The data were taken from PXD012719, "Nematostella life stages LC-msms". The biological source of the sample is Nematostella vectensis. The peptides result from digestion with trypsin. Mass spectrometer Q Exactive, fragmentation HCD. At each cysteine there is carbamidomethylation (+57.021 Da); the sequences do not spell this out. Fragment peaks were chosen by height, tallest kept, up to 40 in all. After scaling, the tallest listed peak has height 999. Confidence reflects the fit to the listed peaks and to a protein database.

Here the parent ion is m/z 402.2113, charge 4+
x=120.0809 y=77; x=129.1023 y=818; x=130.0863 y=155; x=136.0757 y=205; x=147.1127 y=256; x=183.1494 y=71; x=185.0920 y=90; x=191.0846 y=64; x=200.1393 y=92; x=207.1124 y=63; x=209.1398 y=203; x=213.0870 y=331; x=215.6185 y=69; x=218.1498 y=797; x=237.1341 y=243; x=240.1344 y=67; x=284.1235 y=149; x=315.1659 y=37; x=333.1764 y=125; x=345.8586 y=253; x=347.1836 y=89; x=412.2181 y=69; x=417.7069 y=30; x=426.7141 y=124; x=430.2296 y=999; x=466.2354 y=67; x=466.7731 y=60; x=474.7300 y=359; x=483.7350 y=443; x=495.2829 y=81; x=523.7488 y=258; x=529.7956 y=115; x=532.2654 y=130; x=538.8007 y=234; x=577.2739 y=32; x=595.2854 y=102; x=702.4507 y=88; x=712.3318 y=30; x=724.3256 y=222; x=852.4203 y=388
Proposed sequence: HVQTEEKNPLPDAK, 0.99
Formula: C69H112N20O24
Bonds covered: 11 of 13
Protein match: Thypedin (NEMVEDRAFT_v1g238389, A7RHW3)
Residues: 327-340
Order taken from the database: H1-V2, Q3-T4
Fragment annotation:
x=120.0809 y=77 = unknown; x=129.1023 y=818 = y1-H2O; x=130.0863 y=155 = y1-NH3; x=136.0757 y=205 = unknown; x=147.1127 y=256 = y1; x=183.1494 y=71 = unknown; x=185.0920 y=90 = PD-CO internal; x=191.0846 y=64 = unknown; x=200.1393 y=92 = y2-H2O; x=207.1124 y=63 = unknown; x=209.1398 y=203 = a2; x=213.0870 y=331 = PD internal; x=215.6185 y=69 = y4++; x=218.1498 y=797 = y2; x=237.1341 y=243 = b2; x=240.1344 y=67 = unknown; x=284.1235 y=149 = PDA internal; x=315.1659 y=37 = y3-H2O; x=333.1764 y=125 = y3; x=345.8586 y=253 = unknown; x=347.1836 y=89 = b3-H2O; x=412.2181 y=69 = y4-H2O; x=417.7069 y=30 = b7-H2O++; x=426.7141 y=124 = b7++; x=430.2296 y=999 = y4; x=466.2354 y=67 = b4; x=466.7731 y=60 = unknown; x=474.7300 y=359 = b8-H2O++; x=483.7350 y=443 = b8++; x=495.2829 y=81 = unknown; x=523.7488 y=258 = b9-NH3++; x=529.7956 y=115 = unknown; x=532.2654 y=130 = b9++; x=538.8007 y=234 = unknown; x=577.2739 y=32 = b5-H2O; x=595.2854 y=102 = b5; x=702.4507 y=88 = unknown; x=712.3318 y=30 = unknown; x=724.3256 y=222 = b6; x=852.4203 y=388 = b7